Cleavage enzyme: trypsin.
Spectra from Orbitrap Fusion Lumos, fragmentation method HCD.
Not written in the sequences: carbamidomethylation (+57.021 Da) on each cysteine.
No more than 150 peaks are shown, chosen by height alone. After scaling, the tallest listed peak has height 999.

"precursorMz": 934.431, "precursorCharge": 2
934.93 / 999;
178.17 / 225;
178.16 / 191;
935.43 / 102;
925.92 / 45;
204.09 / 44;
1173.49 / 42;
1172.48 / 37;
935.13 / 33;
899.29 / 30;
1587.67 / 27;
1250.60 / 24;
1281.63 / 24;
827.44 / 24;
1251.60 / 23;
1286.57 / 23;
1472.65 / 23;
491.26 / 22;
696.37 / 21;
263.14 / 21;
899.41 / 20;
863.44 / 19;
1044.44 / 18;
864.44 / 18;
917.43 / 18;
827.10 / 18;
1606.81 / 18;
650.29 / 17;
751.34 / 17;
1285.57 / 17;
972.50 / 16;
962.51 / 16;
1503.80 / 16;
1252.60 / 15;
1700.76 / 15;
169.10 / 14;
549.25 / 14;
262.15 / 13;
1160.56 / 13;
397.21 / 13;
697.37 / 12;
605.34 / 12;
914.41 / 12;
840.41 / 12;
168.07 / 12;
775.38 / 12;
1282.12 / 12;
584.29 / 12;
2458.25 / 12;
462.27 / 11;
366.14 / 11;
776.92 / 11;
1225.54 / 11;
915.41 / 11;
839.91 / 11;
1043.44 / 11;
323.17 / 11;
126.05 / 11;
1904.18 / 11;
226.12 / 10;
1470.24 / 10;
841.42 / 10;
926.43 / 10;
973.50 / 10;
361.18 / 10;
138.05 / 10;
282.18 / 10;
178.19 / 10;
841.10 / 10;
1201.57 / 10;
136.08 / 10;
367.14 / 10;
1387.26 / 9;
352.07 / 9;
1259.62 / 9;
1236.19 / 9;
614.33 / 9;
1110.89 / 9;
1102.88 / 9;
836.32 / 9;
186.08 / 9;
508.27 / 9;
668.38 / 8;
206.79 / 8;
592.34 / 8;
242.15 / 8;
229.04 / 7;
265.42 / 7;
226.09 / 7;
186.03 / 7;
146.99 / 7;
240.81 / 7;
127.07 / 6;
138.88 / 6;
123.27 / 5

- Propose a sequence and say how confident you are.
  APIDWIEEYTTGMADR 99%

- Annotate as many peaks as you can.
  136.08 is immonium Y, 169.10 is b2, 282.18 is b3, 361.18 is y3, 397.21 is b4, 549.25 is y5, 650.29 is y6, 668.38 is a6, 696.37 is b6, 697.37 is b6 M+1, 751.34 is y7, 914.41 is y8, 915.41 is y8 M+1, 925.92 is prec-NH3++, 926.43 is prec-NH3++ M+1, 1043.44 is y9, 1172.48 is y10, 1173.49 is y10 M+1, 1285.57 is y11, 1286.57 is y11 M+1